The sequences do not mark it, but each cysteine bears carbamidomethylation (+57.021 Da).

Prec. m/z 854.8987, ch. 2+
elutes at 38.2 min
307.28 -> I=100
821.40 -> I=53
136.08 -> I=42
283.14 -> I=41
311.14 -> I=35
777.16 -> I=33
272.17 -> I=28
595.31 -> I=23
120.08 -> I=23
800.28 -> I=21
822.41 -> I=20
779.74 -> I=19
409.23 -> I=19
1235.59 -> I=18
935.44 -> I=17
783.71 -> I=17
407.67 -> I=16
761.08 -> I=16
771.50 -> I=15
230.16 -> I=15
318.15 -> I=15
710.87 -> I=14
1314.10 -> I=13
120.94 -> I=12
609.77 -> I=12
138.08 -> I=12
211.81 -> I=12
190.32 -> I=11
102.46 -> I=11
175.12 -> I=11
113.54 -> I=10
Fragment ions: [(175.12, "y1 +R"), (272.17, "y2 +P"), (409.23, "y3 +H"), (595.31, "y4 +W"), (821.40, "y6 +PE"), (935.44, "y7 +N"), (1235.59, "y10 +ATQ"), (311.14, "b2 +FY"), (283.14, "a2"), (120.08, "Imm-F"), (136.08, "Imm-Y")]
Top candidate: FYYATQNPEWHPR (0.99)
PTMs: none | Calculated monoisotopic mass: 1707.7794 Da | Precursor error: +2.0 ppm | Intensity explained: 44% | Backbone bonds with an ion: 8 of 12 | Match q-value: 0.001 | Order taken from the database: F1-Y2, A4-Q6, P8-E9

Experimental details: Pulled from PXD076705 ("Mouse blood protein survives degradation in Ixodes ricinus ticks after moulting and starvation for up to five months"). In terms of species, the sample is from Ixodes ricinus. Sample details: material: whole tick protein extract (pooled ticks). The peptides come from proteins digested with trypsin. For these measurements the instrument was Q Exactive HF and fragmentation was done by HCD.